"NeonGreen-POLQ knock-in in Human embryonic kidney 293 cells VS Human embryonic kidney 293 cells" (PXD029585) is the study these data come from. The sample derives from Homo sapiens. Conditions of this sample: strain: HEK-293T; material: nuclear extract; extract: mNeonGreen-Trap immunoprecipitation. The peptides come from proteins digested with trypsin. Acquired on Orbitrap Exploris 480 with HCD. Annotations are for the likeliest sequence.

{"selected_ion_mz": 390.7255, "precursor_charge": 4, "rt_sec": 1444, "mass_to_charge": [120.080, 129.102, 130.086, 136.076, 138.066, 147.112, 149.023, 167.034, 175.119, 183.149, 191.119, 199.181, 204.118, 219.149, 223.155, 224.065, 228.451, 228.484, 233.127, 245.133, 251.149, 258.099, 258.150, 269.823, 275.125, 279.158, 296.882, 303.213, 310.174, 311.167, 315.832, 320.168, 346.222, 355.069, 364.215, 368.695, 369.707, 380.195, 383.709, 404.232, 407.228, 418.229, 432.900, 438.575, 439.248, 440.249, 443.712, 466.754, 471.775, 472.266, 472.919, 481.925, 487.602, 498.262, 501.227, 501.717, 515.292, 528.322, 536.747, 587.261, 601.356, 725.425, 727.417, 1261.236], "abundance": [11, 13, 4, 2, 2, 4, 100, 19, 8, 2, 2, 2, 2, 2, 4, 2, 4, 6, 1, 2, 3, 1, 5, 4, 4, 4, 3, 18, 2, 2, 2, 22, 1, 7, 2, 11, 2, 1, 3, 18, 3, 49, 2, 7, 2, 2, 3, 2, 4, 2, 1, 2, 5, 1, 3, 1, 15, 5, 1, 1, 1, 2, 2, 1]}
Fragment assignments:
y1 +R	175.12
y2 +K	303.21
y4 +PD	515.29
y4^2	258.15
y6 +PI	725.43
b5^2	320.17
b6^2 +P	368.70
b7^2 +V	418.23
b7^3	279.16
b8^2 +P	466.75
y4-NH3	498.26
b5-H2O^2	311.17
Best match: RRPNDPVPIPDKR (near certain, 99%)
Modifications: none
Molecular formula: C67H114N24O19
Precursor mass error: +2.4 ppm
Matched intensity: 33%
Bonds covered: 7 of 12
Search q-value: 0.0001
Source protein: Sin3 histone deacetylase corepressor complex component SDS3 (SUDS3, Q9H7L9)
Residues: 187-199
Measured neutral mass: 1558.873 Da